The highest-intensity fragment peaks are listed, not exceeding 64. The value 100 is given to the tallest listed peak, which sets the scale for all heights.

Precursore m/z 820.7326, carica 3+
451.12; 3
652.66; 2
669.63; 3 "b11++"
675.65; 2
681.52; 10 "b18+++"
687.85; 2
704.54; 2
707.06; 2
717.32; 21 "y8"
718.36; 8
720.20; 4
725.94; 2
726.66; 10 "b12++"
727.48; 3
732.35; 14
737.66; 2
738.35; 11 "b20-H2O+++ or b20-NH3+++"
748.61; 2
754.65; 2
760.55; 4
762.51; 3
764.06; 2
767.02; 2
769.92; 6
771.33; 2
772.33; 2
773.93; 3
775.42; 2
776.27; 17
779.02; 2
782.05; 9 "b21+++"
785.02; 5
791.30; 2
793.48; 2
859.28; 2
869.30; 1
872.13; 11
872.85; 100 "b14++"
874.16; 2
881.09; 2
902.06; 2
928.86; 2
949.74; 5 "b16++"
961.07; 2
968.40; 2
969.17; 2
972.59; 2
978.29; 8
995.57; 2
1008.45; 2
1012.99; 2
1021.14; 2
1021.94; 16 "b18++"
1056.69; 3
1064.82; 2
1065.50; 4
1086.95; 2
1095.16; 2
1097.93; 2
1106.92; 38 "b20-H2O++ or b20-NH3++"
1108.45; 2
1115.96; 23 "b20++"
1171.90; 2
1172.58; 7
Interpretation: DTNERFYVRGVDYQPGGSSTLV (secure, 99%)
Modified residues: none; Monoisotopic mass: 2459.1717 Da; Precursor error: +1.7 ppm; Share of listed intensity explained: 59%; Backbone bonds with an ion: 7 of 21; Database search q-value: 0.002; Protein's organism: Schizosaccharomyces pombe

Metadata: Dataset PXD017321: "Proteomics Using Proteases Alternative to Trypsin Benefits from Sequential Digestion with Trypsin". Sample from Schizosaccharomyces pombe OY26. The instrument was LTQ Orbitrap Elite, and the fragmentation method was CID. MS2 resolution: low (0.5 m/z tolerance).